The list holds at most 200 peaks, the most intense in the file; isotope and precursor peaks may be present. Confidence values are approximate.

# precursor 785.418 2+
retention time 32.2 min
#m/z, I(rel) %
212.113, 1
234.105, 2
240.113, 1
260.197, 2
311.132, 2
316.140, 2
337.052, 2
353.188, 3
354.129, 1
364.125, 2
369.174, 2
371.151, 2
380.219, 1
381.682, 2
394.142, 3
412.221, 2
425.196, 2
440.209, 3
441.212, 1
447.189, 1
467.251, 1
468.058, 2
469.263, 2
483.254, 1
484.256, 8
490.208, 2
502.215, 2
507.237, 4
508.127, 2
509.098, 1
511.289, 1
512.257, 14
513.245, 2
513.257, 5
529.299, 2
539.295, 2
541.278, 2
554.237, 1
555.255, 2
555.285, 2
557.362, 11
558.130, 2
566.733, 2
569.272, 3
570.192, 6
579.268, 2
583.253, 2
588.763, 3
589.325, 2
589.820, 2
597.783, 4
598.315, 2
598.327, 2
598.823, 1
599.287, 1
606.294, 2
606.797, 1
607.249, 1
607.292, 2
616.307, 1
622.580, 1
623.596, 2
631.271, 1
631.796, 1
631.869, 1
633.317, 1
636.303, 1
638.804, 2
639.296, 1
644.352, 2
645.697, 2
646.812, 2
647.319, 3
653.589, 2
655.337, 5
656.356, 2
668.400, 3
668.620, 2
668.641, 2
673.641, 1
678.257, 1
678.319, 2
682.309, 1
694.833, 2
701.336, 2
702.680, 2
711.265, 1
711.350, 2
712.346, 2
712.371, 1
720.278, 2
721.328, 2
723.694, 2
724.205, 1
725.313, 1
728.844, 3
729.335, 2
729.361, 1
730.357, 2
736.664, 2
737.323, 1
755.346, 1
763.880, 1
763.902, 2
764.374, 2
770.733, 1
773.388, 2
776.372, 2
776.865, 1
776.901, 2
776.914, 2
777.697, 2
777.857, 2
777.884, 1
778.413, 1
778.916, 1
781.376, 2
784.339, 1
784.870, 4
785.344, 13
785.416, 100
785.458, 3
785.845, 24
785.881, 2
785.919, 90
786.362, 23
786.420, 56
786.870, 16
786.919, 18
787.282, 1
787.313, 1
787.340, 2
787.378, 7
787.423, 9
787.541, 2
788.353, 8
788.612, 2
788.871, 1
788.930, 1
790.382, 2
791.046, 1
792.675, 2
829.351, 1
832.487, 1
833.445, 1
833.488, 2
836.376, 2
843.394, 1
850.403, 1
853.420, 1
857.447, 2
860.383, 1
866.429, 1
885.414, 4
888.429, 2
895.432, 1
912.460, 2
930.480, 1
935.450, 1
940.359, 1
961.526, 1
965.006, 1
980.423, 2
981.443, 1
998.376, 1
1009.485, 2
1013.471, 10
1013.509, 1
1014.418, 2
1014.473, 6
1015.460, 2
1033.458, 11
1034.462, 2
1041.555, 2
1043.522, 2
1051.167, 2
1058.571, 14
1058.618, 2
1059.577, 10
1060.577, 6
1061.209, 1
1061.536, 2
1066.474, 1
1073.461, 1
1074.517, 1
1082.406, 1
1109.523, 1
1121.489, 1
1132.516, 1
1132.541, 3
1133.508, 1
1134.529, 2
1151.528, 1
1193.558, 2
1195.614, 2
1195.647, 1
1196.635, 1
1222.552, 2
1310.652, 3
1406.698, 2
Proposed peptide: FINHPEFQPTVIK
P(correct): 99%
Could also be: none
Bonds covered: 10 of 12
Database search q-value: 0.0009
Measured neutral mass: 1568.821 Da
Stretches of unproven order: F1-I2, P9-T10
Fragment matches: [(785.416, "precursor^2"), (1058.571, "y9"), (512.257, "b4"), (557.362, "y5"), (1059.577, "y9+i"), (1013.471, "b8"), (1014.473, "b8+i"), (1060.577, "y9+2i"), (513.257, "b4+i"), (655.337, "y11^2"), (885.414, "b7"), (507.237, "b8^2"), (597.783, "b10-NH3^2"), (1310.652, "b11"), (668.400, "y6-NH3"), (647.319, "b11-NH3^2"), (606.294, "b10^2"), (1193.558, "b10-H2O"), (598.327, "y10^2"), (589.820, "y10-NH3^2"), (776.914, "precursor-NH3^2"), (646.812, "b11-H2O^2"), (1406.698, "b12-NH3"), (589.325, "y10-H2O^2"), (1041.555, "y9-NH3"), (721.328, "b6-NH3"), (260.197, "y2"), (712.371, "b12^2"), (606.797, "b10^2+i"), (832.487, "y7"), (1195.647, "y10"), (961.526, "y8")]

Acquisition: Recorded for this sample: organism: Macaca fascicularis; material: sperm. The protease used was trypsin. The measurements were made on timsTOF Pro.